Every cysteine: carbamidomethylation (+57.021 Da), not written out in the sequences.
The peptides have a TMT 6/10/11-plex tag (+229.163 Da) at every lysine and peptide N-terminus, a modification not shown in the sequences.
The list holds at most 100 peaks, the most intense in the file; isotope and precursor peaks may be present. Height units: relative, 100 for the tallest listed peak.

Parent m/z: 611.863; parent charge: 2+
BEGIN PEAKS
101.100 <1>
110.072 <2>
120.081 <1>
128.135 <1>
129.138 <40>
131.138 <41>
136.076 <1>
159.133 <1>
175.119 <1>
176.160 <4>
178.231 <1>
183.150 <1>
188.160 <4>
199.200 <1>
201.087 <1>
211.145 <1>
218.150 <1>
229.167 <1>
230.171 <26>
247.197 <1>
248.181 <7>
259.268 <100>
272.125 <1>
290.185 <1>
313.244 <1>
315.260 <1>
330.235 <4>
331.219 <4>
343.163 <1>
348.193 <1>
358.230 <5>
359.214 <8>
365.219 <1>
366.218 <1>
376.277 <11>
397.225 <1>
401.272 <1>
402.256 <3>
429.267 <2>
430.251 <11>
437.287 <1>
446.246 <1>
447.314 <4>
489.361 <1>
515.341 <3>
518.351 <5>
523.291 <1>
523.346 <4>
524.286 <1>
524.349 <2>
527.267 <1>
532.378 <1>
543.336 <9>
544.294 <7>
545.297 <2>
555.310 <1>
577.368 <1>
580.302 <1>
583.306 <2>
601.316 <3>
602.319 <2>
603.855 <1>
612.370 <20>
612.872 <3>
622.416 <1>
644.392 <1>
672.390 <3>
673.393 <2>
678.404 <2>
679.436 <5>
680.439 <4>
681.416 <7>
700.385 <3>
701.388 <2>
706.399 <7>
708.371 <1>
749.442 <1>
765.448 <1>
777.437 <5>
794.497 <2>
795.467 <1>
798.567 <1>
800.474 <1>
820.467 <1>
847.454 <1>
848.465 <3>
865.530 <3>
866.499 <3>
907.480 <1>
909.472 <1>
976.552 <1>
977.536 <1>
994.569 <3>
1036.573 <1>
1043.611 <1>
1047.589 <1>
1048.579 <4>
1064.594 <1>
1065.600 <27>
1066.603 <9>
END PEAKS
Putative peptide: QADGVFK
Assignment confidence: firm, 99%
Chemical formula: C50[13C]8H93N11[15N]2O15
Share of listed intensity explained: 38%
Bonds covered: 6 of 6
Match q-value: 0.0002
Source protein: Ferredoxin--NADP reductase 2 (yumC, O05268)
Residues: 96-102
Order not shown by the fragments: none
Fragment matches:
120.081,imm(F)
128.135,tag reporter
129.138,tag reporter
131.138,tag reporter
230.171,tag ion
330.235,a(1)
358.230,b(1)
376.277,y(1)
401.272,a(2)
429.267,b(2)
523.346,y(2)
524.349,y(2) M+1
527.267,b(3)-NH3
544.294,b(3)
545.297,b(3) M+1
583.306,b(4)-H2O
601.316,b(4)
602.319,b(4) M+1
622.416,y(3)
672.390,a(5)
673.393,a(5) M+1
679.436,y(4)
680.439,y(4) M+1
700.385,b(5)
701.388,b(5) M+1
777.437,y(5)-NH3
847.454,b(6)
Probable second peptide in the scan: EAIYAAK, charge 2, m/z 612.37; its peaks: b(2) 430.251, y(2) 447.314, y(3) 518.351, b(3) 543.336, y(4) 681.416, b(4) 706.399, y(5) 794.497

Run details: The sample was prepared from Bacillus subtilis PY79. Sample conditions: strain: PY79; material: mature spores; extract: high pH reversed-phase peptide fraction; fraction: 4. Digestion enzyme: trypsin. What were the spectra measured on? Orbitrap Fusion.